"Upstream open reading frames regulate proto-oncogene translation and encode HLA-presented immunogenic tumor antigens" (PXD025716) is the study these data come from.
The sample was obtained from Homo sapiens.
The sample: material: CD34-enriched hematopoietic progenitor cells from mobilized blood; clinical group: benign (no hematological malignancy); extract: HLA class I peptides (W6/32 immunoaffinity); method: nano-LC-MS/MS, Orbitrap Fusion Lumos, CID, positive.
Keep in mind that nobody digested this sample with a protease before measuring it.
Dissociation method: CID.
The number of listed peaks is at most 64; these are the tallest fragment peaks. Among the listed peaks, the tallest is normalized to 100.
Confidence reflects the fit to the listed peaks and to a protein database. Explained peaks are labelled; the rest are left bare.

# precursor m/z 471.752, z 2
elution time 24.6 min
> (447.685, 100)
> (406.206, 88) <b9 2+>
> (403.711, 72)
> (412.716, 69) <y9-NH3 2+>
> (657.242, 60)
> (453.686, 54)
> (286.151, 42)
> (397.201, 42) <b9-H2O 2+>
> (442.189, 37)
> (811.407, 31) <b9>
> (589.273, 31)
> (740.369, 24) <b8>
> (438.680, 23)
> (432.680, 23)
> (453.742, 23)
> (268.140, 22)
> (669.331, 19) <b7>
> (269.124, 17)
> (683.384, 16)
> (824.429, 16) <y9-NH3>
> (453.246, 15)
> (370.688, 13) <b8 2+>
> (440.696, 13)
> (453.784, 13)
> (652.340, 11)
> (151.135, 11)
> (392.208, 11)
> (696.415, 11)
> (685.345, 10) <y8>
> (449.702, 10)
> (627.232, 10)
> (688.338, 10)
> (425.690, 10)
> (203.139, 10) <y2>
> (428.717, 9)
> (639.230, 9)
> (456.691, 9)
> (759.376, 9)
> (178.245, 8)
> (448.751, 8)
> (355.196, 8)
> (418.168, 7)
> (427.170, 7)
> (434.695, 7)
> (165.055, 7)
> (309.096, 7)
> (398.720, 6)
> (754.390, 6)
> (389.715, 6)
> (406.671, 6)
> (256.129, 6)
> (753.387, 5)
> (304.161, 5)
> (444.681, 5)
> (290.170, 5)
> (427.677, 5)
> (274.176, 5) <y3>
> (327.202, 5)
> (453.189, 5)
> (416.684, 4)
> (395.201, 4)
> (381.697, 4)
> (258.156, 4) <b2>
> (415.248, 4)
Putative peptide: TRAGPGEAAL 65%
Apparently also in the isolation window: THITAQTAV (2+), giving y3 290.170, b4 453.246, b6 652.340, b7 753.387